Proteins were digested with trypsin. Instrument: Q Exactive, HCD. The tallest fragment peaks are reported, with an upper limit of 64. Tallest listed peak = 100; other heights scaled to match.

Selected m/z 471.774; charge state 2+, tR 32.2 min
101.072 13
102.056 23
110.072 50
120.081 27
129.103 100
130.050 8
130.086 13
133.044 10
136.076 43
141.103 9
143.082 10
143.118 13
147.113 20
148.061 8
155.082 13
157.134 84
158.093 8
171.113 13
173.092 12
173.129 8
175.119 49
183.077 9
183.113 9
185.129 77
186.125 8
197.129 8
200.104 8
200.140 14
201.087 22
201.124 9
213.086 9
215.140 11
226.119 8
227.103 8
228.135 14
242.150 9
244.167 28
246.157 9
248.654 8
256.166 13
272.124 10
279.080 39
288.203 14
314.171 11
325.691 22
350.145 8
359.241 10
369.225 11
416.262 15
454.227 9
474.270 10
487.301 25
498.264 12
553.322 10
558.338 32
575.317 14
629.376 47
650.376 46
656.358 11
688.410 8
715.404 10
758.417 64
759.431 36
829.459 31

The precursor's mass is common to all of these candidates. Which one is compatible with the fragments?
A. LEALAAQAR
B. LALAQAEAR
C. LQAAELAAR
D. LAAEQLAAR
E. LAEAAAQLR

The answer is E. Ion types: b and y; matched: 5 for A, 5 for B, 4 for C, 7 for D and 10 for E.

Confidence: near certain, 99%
Peaks accounted for:
* 157.134 = a(2)
* 185.129 = b(2)
* 758.417 = y(7)
* 175.119 = y(1)
* 629.376 = y(6)
* 558.338 = y(5)
* 829.459 = y(8)
* 487.301 = y(4)
* 102.056 = imm E
* 416.262 = y(3)
* 288.203 = y(2)
* 101.072 = imm Q
* 314.171 = b(3)
* 272.124 = int AEA
* 158.093 = y(1)-NH3